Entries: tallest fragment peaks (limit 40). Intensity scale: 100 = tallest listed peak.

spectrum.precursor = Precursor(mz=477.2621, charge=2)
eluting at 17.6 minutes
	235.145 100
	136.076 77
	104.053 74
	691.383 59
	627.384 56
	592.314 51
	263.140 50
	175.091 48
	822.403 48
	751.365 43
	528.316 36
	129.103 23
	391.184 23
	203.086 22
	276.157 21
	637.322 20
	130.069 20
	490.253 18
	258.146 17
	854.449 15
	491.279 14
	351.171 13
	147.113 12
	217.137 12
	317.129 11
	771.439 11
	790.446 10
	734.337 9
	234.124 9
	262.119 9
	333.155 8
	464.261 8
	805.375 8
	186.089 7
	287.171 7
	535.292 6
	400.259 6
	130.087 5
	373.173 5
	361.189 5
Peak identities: [(235.145, "a2"), (136.076, "Y immonium"), (104.053, "M immonium"), (691.383, "y7"), (627.384, "y7-64"), (592.314, "y6"), (263.140, "b2"), (528.316, "y6-64"), (129.103, "y1-18"), (854.449, "y8"), (351.171, "y3"), (147.113, "y1"), (790.446, "y8-64"), (287.171, "y3-64"), (535.292, "y5"), (400.259, "y4-64"), (130.087, "y1-17")]
Leading candidate: VYVGALGM[+15.9949]K (prob. 99%)
Chemical formula: C43H72N10O12S; Theoretical neutral mass: 952.5052 Da; Precursor error: +4.7 ppm; Precursor neutral mass: 952.510 Da
Probable co-eluting peptide: MANFVDEK/2 at m/z 477.23, with b2 203.086, y2 276.157, b3 317.129, y3 391.184, y4 490.253, y5 637.322, y6 751.365, y7 822.403

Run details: Sample from Desulfofundulus sp. TPOSR. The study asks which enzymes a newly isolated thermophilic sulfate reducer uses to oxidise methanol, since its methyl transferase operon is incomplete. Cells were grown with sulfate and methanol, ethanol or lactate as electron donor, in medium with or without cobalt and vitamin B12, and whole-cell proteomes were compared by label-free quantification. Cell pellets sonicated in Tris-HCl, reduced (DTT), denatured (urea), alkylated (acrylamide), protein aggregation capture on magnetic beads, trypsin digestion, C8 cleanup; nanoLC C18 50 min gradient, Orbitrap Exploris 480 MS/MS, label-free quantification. The sample: strain: TPOSR (DSM 110707); genome: GCF_011393055.1; material: cells; treatment: lactate (20 mM) as electron donor; time: mid-exponential phase. Proteins were subjected to digestion with trypsin. Which instrument and fragmentation? Orbitrap Exploris 480 and HCD.